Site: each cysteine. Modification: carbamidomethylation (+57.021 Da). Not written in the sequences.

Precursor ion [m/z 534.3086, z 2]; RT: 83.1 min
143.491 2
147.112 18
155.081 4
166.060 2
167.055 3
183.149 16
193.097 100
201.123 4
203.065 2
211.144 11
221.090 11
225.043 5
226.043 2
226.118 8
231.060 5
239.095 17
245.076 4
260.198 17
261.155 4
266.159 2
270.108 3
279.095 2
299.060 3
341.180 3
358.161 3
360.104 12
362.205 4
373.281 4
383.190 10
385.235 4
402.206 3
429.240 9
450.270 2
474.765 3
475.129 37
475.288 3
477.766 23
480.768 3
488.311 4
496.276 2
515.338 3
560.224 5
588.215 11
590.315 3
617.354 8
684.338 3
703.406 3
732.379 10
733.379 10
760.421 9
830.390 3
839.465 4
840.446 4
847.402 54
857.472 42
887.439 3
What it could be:
1. LPPGIDITNK (high, 99%)
Modified residues: none; Molecular formula: C48H82N12O15; Theoretical neutral mass: 1066.6023 Da; Precursor mass error: +0.4 ppm; Explained intensity: 30%; Bonds covered: 8 of 9; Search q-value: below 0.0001
Peak assignments: 857.472 y8, 477.766 y9²⁺, 147.112 y1, 183.149 a2, 211.144 b2, 383.190 int(PGID), 429.240 y8²⁺, 760.421 y7, 261.155 y2, 362.205 y3, 839.465 y8-H2O, 840.446 y8-NH3, 590.315 y5, 475.288 y4, 496.276 int(PGIDI)
Probable co-eluting peptide: GYDDEDILK, 2+, precursor 534.25. Ions: 221.090 b2, 260.198 y2, 373.281 y3, 488.311 y4, 617.354 y5, 732.379 y6, 847.402 y7

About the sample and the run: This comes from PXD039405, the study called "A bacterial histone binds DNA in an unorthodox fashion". The sample: organism: Bdellovibrio bacteriovorus; material: cells; extract: whole cell extract; method: Q Exactive, HCD, 120 min gradient. The proteins underwent trypsin digestion. Fragmentation method: HCD.